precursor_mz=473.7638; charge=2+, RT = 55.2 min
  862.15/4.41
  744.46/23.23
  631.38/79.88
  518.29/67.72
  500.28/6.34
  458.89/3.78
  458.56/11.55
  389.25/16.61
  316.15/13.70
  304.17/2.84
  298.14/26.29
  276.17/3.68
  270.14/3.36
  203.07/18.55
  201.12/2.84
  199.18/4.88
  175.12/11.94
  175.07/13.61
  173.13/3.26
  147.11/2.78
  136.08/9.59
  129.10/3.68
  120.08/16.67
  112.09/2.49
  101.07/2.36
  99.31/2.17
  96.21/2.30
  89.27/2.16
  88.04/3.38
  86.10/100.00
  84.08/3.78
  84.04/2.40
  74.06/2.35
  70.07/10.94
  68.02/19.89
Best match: DSILELTR
Probability: 50%
Other candidates: DSILEITR (prob. 50%)
Precursor neutral mass: 945.513 Da
Labelled peaks (best match): 74.06 is T immonium, 84.04 is E-H2O immonium, 86.10 is L/I immonium, 88.04 is a1, 112.09 is R-NH3 immonium, 173.13 is int. SI-CO, 175.07 is a2, 175.12 is y1, 201.12 is int. SI, 203.07 is b2, 276.17 is y2, 298.14 is b3-H2O, 316.15 is b3, 389.25 is y3, 500.28 is y4-H2O, 518.29 is y4, 631.38 is y5, 744.46 is y6

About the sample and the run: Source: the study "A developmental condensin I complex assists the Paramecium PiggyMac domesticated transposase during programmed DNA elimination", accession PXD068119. Species of origin: Paramecium tetraurelia. Proteolysis was carried out with trypsin. Instrument for these spectra: timsTOF Pro 2.